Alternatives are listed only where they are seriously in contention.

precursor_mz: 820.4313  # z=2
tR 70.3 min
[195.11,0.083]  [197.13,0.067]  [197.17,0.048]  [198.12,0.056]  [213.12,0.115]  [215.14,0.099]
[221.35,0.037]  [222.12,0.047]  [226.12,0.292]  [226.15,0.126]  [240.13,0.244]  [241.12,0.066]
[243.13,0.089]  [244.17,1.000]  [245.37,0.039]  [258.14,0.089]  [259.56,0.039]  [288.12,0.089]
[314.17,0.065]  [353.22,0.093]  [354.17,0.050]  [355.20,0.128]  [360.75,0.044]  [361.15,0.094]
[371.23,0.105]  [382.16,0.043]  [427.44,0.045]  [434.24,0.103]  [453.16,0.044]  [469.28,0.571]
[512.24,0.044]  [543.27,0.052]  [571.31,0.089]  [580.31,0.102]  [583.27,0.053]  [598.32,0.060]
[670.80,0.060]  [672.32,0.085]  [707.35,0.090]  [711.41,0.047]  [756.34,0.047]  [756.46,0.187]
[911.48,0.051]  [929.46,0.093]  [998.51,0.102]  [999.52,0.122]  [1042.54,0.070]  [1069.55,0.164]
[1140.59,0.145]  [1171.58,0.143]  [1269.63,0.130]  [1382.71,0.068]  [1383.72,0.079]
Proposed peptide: KEIEAASAELEPQPK
Assignment confidence: almost certain, 99%
Modified residues: none
Theoretical neutral mass: 1638.8465 Da
Explained intensity: 75%
Source protein: 30S ribosomal protein S1 (rpsA, Q8KFN4)
Protein positions: 534-548
Protein's organism: Chlorobaculum tepidum
Neutral mass: 1638.848 Da
Order not shown by the fragments: K1-E2, A8-E9, P12-Q13, P14-K15
Ions assigned:
  198.12 internal PQ-CO
  215.14 internal EI-CO
  226.12 internal PQ
  226.15 y2-H2O
  240.13 b2-H2O
  241.12 b2-NH3
  243.13 internal EI
  244.17 y2
  258.14 b2
  288.12 internal SAE
  314.17 internal IEA
  353.22 b3-H2O
  355.20 y3-NH3
  371.23 b3
  469.28 y4
  571.31 b5
  580.31 y5-H2O
  598.32 y5
  711.41 y6
  911.48 y8
  929.46 b9
  998.51 y9
  999.52 y9 13C
  1042.54 b10
  1069.55 y10
  1140.59 y11
  1171.58 b11
  1269.63 y12
  1382.71 y13
  1383.72 y13 13C

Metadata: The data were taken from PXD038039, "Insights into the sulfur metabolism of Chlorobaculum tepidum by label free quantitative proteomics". Sample origin: Chlorobaculum tepidum TLS. The protease here was trypsin. The fragments were produced by HCD.